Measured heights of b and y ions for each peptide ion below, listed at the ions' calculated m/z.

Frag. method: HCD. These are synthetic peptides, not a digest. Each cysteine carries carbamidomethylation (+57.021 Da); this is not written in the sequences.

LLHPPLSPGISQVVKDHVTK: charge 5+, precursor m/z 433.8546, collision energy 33
147.113 : 47 = y1
227.175 : 11 = b2
231.147 : 5 = b4++
248.160 : 94 = y2
276.164 : 4 = y7+++
279.674 : 8 = b5++
336.216 : 9 = b6++
347.229 : 23 = y3
364.234 : 100 = b3
379.732 : 16 = b7++
380.884 : 6 = y10+++
413.743 : 55 = y7++
428.258 : 8 = b8++
437.586 : 4 = y12+++
456.769 : 12 = b9++
461.287 : 35 = b4
463.277 : 41 = y8++
469.937 : 96 = y13+++
484.288 : 41 = y4
513.311 : 20 = b10++
527.306 : 10 = y9++
558.340 : 51 = b5
570.822 : 88 = y10++
599.315 : 46 = y5
601.344 : 8 = y17+++
627.364 : 23 = y11++
655.875 : 65 = y12++
671.424 : 61 = b6
704.401 : 19 = y13++
727.410 : 72 = y6
758.456 : 46 = b7
826.478 : 52 = y7
912.530 : 21 = b9
925.547 : 20 = y8
1140.637 : 9 = y10

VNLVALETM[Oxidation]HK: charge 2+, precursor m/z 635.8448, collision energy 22
147.113 : 7 = y1
214.119 : 42 = b2
284.172 : 3 = y2
327.203 : 70 = b3
426.271 : 25 = b4
431.207 : 6 = y3
472.747 : 3 = y8++
497.308 : 12 = b5
529.289 : 44 = y9++
532.255 : 16 = y4
586.311 : 19 = y10++
610.392 : 7 = b6
661.297 : 30 = y5
739.435 : 3 = b7
774.381 : 39 = y6
845.419 : 100 = y7
944.487 : 46 = y8
1057.571 : 21 = y9
1124.577 : 3 = b10

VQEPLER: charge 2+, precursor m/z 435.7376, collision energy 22
175.119 : 3 = y1
228.134 : 50 = b2
257.653 : 4 = y4++
304.162 : 2 = y2
322.174 : 1 = y5++
357.177 : 18 = b3
386.203 : 16 = y6++
417.246 : 1 = y3
514.298 : 57 = y4
567.314 : 1 = b5
643.341 : 100 = y5
696.356 : 1 = b6
771.400 : 11 = y6

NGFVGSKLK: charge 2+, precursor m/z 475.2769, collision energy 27
147.113 : 12 = y1
172.072 : 34 = b2
260.197 : 6 = y2
316.211 : 4 = y6++
319.140 : 79 = b3
388.292 : 2 = y3
389.745 : 9 = y7++
418.208 : 4 = b4
418.255 : 22 = y8++
532.345 : 83 = y5
631.414 : 100 = y6
690.357 : 2 = b7
778.482 : 22 = y7
803.441 : 5 = b8
835.504 : 12 = y8

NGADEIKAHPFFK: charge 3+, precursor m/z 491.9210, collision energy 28
147.113 : 13 = y1
172.072 : 19 = b2
243.109 : 10 = b3
269.655 : 15 = y4++
294.181 : 13 = y2
338.184 : 3 = y5++
373.703 : 10 = y6++
437.750 : 6 = y7++
441.250 : 2 = y3
468.730 : 2 = b9++
494.292 : 18 = y8++
538.302 : 46 = y4
558.814 : 12 = y9++
616.327 : 67 = y10++
651.846 : 49 = y11++
664.325 : 2 = b12++
675.361 : 6 = y5
680.356 : 100 = y12++
746.398 : 14 = y6
874.493 : 9 = y7

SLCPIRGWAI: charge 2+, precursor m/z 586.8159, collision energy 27
132.102 : 7 = y1
201.123 : 14 = b2
203.139 : 9 = y2
361.154 : 18 = b3
389.218 : 1 = y3
406.742 : 4 = y7++
485.750 : 1 = b8++
486.758 : 42 = y8++
521.269 : 5 = b9++
602.341 : 4 = y5
715.425 : 2 = y6
727.392 : 3 = b6
784.413 : 1 = b7
812.478 : 100 = y7
970.493 : 11 = b8
972.508 : 37 = y8
1041.530 : 11 = b9

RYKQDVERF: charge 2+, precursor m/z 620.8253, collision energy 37
166.086 : 16 = y1
322.187 : 33 = y2
395.714 : 11 = b6++
538.286 : 38 = b8++
550.298 : 76 = y4
576.325 : 15 = b4
691.352 : 100 = b5
790.421 : 11 = b6
793.384 : 22 = y6
919.463 : 35 = b7
921.479 : 29 = y7
1084.542 : 36 = y8

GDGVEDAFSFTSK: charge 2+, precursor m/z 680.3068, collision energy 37
147.113 : 39 = y1
173.056 : 56 = b2
230.077 : 100 = b3
234.145 : 54 = y2
329.146 : 14 = b4
335.193 : 83 = y3
482.261 : 42 = y4
569.293 : 70 = y5
716.361 : 42 = y6
787.398 : 41 = y7
902.425 : 48 = y8
1031.468 : 57 = y9

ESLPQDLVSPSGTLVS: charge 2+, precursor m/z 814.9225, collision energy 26
205.118 : 14 = y2
217.082 : 3 = b2
330.166 : 4 = b3
555.277 : 1 = b5
660.356 : 35 = y7
670.304 : 4 = b6
747.388 : 100 = y8
783.388 : 9 = b7
846.457 : 8 = y9
882.457 : 52 = b8
969.489 : 15 = b9
1210.595 : 2 = b12
1299.679 : 8 = y13
1311.643 : 13 = b13
1424.727 : 10 = b14